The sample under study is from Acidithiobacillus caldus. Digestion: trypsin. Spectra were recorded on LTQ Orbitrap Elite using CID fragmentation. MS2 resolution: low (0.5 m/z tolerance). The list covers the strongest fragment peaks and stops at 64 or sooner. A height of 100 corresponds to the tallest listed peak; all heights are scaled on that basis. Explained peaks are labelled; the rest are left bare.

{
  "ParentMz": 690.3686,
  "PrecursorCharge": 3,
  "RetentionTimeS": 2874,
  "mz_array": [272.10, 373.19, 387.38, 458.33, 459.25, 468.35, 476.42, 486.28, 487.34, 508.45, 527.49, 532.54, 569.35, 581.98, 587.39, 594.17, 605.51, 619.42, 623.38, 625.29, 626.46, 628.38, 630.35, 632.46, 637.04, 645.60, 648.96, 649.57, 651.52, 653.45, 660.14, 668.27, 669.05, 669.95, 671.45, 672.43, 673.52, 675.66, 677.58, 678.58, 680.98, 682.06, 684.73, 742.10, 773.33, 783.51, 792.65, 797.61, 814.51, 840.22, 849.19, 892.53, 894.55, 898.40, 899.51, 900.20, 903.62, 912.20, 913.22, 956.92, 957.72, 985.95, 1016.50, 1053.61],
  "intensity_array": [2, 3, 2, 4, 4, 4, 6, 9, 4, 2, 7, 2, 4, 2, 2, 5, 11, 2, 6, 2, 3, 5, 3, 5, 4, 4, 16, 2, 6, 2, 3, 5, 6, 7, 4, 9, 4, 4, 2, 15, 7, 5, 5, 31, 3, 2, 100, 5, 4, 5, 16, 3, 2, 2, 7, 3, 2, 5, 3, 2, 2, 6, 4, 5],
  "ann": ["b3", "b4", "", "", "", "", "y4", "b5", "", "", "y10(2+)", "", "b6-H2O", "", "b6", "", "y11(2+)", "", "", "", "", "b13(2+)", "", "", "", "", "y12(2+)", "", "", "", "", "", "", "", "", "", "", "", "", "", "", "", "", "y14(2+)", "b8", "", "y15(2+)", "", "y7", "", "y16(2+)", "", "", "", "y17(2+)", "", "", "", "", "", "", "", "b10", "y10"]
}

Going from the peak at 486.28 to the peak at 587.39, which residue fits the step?
For a gap of 101.11, the match is threonine (T), with residue mass 101.05.

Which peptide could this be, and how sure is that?
VGDTLTDASRPAAQPLPGFR
ID confidence: almost certain

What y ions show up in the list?
y4, y7, y10, y11, y12, y14, y15, y16 and y17.